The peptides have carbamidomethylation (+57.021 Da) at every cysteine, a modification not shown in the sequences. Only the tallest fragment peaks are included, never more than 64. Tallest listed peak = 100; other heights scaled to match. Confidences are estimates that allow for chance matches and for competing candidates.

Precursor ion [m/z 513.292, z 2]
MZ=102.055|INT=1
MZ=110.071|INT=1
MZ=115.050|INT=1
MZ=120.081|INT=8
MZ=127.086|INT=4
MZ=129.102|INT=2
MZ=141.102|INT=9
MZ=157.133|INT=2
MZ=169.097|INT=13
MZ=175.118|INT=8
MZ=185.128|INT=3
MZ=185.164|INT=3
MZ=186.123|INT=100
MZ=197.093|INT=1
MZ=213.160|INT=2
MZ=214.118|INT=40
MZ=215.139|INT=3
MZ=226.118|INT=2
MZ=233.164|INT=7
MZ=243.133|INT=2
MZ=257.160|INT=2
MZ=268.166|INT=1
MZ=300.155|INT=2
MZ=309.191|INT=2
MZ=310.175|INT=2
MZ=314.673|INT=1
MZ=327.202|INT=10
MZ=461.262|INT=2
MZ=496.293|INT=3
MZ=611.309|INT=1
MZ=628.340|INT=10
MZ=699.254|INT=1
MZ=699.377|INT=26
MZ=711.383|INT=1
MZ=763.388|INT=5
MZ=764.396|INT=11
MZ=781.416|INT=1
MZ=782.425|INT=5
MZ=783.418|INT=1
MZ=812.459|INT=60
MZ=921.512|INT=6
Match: NVLADPQLR [near certain]
Modified residues: none
Formula: C44H76N14O14
Calculated mass: 1024.5665 Da
Explained intensity: 75%
Cleavages seen: 5 of 8
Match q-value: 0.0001
Order not fixed by the main ion series: N1-V2, P6-L8
Explained peaks:
LA-CO internal 157.133
y1 175.118
LA internal 185.128
VL-CO internal 185.164
a2 186.123
b2-NH3 197.093
VL internal 213.160
b2 214.118
PQ internal 226.118
y4^2 257.160
LAD internal 300.155
b3-H2O 309.191
b3-NH3 310.175
y5^2 314.673
b3 327.202
y5-NH3 611.309
y5 628.340
y6 699.377
y7 812.459

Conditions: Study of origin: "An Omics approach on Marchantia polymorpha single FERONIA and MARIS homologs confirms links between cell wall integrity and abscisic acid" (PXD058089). The sample was sourced from Marchantia polymorpha. The sample: run type: fraction series; material: thallus with rhizoids; pooled conditions: Tak-1, Tak-2, Mpfer-1, Mpmri-1; extract: strong cation exchange fractionation; fraction: SCX fraction 7. Enzymatic digestion was performed using trypsin. Tandem mass spectra were obtained on Q Exactive Plus by means of HCD fragmentation.